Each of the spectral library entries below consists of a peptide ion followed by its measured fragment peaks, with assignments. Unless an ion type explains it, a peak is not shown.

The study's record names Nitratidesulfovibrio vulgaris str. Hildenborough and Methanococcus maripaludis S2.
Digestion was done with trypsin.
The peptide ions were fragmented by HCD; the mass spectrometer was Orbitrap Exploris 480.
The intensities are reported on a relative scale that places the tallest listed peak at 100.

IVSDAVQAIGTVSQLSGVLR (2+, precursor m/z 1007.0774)
1527.89 (10) (y15)
1428.82 (40) (y14)
1300.77 (41) (y13)
1229.73 (41) (y12)
1116.64 (100) (y11)
1059.62 (15) (y10)
958.57 (13) (y9)
859.51 (24) (y8)
784.42 (19) (b8)
531.33 (9) (y5)
387.27 (17) (y3)
373.17 (18) (int. VSDA)
288.21 (12) (y2)
213.16 (9) (b2)
185.17 (9) (a2)
175.12 (19) (y1)
Confidence: 99%

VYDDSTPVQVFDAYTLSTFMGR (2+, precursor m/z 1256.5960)
1635.81 (28) (y14)
1507.73 (60) (y13)
1408.67 (98) (y12)
1262.60 (79) (y11 isotope)
1261.60 (61) (y11)
1147.57 (96) (y10 isotope)
1146.57 (76) (y10)
1104.54 (28) (b10)
1076.54 (58) (a10)
958.48 (18) (y17-NH3++)
912.47 (63) (y8)
895.45 (21) (y8-NH3)
811.41 (33) (y7)
698.33 (100) (y6)
686.35 (26) (int. PVQVFD)
681.27 (23) (b6)
663.26 (29) (b6-H2O)
611.30 (50) (y5)
571.32 (18) (int. PVQVF)
510.25 (30) (y4)
493.20 (54) (b4)
424.26 (55) (int. PVQV)
394.13 (53) (int. YDD)
363.18 (26) (y3)
325.19 (89) (int. PVQ)
263.14 (36) (b2)
235.15 (34) (a2)
232.14 (32) (y2)
175.12 (32) (y1)
136.08 (49) (imm Y)
120.08 (36) (imm F)
Confidence: 99%

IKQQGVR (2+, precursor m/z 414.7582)
715.41 (15) (y6)
587.33 (100) (y5)
570.30 (11) (y5-NH3)
459.27 (19) (y4)
358.22 (48) (y6++)
349.70 (12) (y6-NH3++)
331.21 (6) (y3)
242.19 (12) (b2)
175.12 (82) (y1)
158.09 (58) (y1-NH3)
112.09 (16) (imm R-NH3)
101.11 (6) (imm K)
Confidence: 98%

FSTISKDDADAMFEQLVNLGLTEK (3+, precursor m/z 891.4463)
1390.75 (9) (y12)
1282.57 (41) (b12)
1243.70 (19) (y11)
1151.52 (38) (b11)
1114.65 (26) (y10)
1080.48 (11) (b10)
986.59 (41) (y9)
900.42 (8) (b16++)
873.51 (73) (y8)
774.44 (60) (y7)
660.40 (15) (y6)
641.78 (11) (b12++)
576.26 (22) (b11++)
547.31 (39) (y5)
540.74 (11) (b10++)
490.29 (13) (y4)
405.18 (15) (int. FEQ)
377.20 (25) (y3)
318.15 (9) (b3-H2O)
277.12 (17) (int. FE)
235.11 (12) (b2)
214.12 (10) (int. VN)
207.11 (14) (a2)
147.11 (13) (y1)
129.10 (49) (y1-H2O)
120.08 (100) (imm F)
104.05 (28) (imm M)
102.06 (9) (imm E)
101.07 (19) (imm Q)
Confidence: 99%

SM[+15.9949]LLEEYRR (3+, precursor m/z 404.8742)
735.34 (5) (y5-NH3)
563.29 (7) (y8++)
531.79 (6) (y8-CH4SO++ isotope)
531.29 (5) (y8-CH4SO++)
489.77 (60) (y7++)
433.23 (22) (y6++)
383.54 (21) (prec-CH4SO+++)
376.69 (3) (y5++)
312.17 (4) (y4++)
247.65 (10) (y3++)
235.07 (5) (b2)
175.12 (100) (y1)
171.08 (10) (b2-CH4SO)
158.09 (6) (y1-NH3)
136.08 (7) (imm Y)
112.09 (5) (imm R-NH3)
Confidence: 99%